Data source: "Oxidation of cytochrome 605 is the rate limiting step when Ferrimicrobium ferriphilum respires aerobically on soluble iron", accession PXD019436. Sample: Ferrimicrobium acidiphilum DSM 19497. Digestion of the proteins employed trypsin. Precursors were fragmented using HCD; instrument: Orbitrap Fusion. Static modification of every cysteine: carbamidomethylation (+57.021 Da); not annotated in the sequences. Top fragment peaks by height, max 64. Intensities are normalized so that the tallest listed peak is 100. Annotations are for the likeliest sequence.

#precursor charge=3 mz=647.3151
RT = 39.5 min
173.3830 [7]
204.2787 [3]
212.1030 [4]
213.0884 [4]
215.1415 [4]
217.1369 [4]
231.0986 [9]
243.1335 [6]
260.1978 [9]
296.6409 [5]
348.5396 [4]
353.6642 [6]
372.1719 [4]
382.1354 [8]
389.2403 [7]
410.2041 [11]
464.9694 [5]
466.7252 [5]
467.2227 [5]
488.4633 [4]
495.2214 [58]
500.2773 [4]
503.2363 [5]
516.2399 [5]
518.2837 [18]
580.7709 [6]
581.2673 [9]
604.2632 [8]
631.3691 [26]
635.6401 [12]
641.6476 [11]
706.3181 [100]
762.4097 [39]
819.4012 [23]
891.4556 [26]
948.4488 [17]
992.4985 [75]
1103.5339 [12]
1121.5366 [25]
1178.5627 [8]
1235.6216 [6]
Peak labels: 260.1978 (y2) | 389.2403 (y3) | 518.2837 (y4) | 631.3691 (y5) | 762.4097 (y6) | 891.4556 (y7) | 992.4985 (y8) | 1121.5366 (y9) | 382.1354 (b3) | 495.2214 (b4) | 296.6409 (b5++) | 706.3181 (b6) | 353.6642 (b6++) | 819.4012 (b7) | 410.2041 (b7++) | 948.4488 (b8) | 500.2773 (y4-H2O) | 1103.5339 (y9-H2O) | 516.2399 (b9-H2O++) | 580.7709 (b10-H2O++) | 467.2227 (a4) | 641.6476 (p-NH3+++) | 212.1030 (internal-PN) | 213.0884 (internal-ET-H2O) | 215.1415 (internal-LE-CO) | 231.0986 (internal-ET) | 243.1335 (internal-LE) | 581.2673 (b10-H2O++ iso1)
Ranked matches:
1. HQ(+0.98)DLPNLETEMLEEIK (confidence 95%)
Modified residues: deamidation on Q2; Precursor error: -0.5 ppm; Bonds covered: 12 of 15; Protein's organism: Ferrimicrobium acidiphilum; Neutral mass: 1938.923 Da; Residues the ladder does not order: H1-D3, I15-K16